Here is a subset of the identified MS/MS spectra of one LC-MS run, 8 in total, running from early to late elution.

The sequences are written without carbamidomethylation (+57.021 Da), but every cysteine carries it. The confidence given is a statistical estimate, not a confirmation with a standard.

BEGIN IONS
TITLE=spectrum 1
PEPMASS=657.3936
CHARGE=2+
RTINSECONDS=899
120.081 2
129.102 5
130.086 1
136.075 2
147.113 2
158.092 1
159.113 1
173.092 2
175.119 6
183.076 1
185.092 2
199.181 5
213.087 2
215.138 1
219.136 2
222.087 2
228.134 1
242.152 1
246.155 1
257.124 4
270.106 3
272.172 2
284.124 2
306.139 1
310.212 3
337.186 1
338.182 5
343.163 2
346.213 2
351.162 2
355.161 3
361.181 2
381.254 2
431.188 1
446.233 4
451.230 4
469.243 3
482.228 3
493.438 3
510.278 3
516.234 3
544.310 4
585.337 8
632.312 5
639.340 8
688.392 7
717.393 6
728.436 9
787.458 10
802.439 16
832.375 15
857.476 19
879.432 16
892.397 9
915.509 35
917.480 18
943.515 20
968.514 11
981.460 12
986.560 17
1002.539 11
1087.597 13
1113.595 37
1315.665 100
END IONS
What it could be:
1. LLTAINDKVQAK (prob. 99%)
Annotated peaks: 129.102 y1-H2O; 130.086 y1-NH3; 147.113 y1; 199.181 a2; 310.212 b3-H2O; 343.163 internal IND; 346.213 y3; 381.254 b4-H2O; 544.310 y10(2+); 688.392 y6; 802.439 y7; 915.509 y8; 986.560 y9; 1087.597 y10

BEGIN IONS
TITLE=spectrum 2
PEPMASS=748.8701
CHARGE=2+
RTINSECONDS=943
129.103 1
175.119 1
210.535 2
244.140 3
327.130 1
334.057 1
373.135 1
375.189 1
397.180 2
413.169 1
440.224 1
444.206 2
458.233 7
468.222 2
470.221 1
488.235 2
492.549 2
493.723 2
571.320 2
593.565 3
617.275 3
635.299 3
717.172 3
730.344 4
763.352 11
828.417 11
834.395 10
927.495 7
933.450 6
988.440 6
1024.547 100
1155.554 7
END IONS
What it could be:
1. GTGEQPVEQLPGER (prob. 90%)
Annotated peaks: 175.119 y1; 327.130 b4-H2O; 440.224 y4-H2O; 458.233 y4; 571.320 y5; 828.417 y7; 927.495 y8; 1024.547 y9

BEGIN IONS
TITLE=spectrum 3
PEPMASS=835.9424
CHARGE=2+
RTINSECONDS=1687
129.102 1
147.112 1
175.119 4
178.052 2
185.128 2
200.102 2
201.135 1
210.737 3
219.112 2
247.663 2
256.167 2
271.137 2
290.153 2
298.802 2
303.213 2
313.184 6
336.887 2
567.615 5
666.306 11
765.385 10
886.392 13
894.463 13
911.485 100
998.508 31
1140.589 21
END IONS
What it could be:
1. LAQAFAASPPENEVVK (prob. 90%)
Annotated peaks: 129.102 y1-H2O; 147.112 y1; 185.128 b2; 200.102 internal AQ; 219.112 internal AF; 271.137 internal AQA; 313.184 b3; 666.306 internal PPENEV; 894.463 y8-NH3; 911.485 y8; 998.508 y9; 1140.589 y11

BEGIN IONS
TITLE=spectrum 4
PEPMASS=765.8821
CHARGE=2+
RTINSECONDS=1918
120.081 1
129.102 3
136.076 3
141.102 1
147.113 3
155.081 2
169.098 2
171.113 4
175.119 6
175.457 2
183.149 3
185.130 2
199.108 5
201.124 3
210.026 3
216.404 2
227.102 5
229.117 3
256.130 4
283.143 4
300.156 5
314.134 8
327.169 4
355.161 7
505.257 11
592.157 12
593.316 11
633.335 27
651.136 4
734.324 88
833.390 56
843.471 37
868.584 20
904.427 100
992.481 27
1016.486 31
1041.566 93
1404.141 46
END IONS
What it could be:
1. ISPESLAVGGDAVCR (prob. 90%)
Annotated peaks: 171.113 internal AV; 175.119 y1; 185.130 internal LA; 199.108 internal PE-CO; 201.124 b2; 227.102 internal PE; 314.134 internal SPE; 505.257 y4; 734.324 y7; 833.390 y8; 904.427 y9

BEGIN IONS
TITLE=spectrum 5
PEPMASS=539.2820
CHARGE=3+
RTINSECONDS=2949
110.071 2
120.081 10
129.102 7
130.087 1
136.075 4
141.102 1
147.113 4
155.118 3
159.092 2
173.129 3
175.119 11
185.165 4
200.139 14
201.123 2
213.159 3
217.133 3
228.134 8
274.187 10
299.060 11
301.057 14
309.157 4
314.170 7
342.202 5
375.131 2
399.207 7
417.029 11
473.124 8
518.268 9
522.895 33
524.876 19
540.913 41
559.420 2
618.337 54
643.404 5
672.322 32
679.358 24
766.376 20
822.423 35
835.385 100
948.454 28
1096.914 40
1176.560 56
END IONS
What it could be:
1. NLIVNNIYCLSHR (prob. 99%)
Annotated peaks: 110.071 imm. H; 136.075 imm. Y; 175.119 y1; 200.139 a2; 228.134 b2; 399.207 y3; 672.322 y5; 835.385 y6; 948.454 y7; 1176.560 y9

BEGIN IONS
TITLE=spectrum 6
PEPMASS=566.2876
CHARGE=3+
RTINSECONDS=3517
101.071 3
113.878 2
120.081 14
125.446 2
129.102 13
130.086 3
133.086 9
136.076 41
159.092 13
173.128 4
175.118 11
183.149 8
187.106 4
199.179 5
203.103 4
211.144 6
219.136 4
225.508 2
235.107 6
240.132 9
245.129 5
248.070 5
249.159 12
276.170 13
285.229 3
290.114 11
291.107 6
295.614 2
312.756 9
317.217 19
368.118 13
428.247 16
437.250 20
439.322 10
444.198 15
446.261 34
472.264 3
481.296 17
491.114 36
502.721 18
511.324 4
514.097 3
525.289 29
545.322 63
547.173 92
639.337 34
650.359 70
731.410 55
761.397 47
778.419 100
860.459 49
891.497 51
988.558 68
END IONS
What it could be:
1. SCQGIYPLQNTFIR (prob. 90%)
Annotated peaks: 101.071 imm. Q; 120.081 imm. F; 136.076 imm. Y; 175.118 y1; 183.149 internal PL-CO; 211.144 internal PL; 248.070 b2; 437.250 y7-H2O(2+); 446.261 y7(2+); 650.359 y5; 761.397 y6-NH3; 778.419 y6; 891.497 y7; 988.558 y8

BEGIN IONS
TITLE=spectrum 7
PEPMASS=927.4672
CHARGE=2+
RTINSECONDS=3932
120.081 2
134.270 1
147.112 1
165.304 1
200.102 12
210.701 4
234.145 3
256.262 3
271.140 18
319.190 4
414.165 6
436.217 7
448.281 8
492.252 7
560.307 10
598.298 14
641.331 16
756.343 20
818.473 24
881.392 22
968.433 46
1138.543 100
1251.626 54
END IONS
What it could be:
1. AQAVFDQEFQEITLSK (prob. 90%)
Annotated peaks: 120.081 imm. F; 147.112 y1; 200.102 b2; 234.145 y2; 271.140 b3; 448.281 y4; 818.473 y7

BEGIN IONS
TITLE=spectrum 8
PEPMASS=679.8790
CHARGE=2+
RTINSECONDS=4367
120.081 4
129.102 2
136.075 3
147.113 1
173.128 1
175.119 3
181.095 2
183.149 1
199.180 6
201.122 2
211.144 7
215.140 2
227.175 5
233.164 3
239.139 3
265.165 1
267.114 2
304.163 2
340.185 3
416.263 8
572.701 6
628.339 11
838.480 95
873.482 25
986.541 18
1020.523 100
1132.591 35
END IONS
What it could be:
1. IIYMPLPDALGR (prob. 90%)
Annotated peaks: 136.075 imm. Y; 175.119 y1; 183.149 internal PL-CO; 199.180 a2; 211.144 internal PL; 227.175 b2; 416.263 y4; 628.339 y6; 838.480 y8; 1132.591 y10

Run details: The biological source of the sample is Chlamydomonas reinhardtii. The sample: material: cells, membrane-enriched pellet; treatment: UV-B; time: 16 h; medium: High Salt Medium. For digestion, trypsin was used. Mass spectrometer: Q Exactive HF.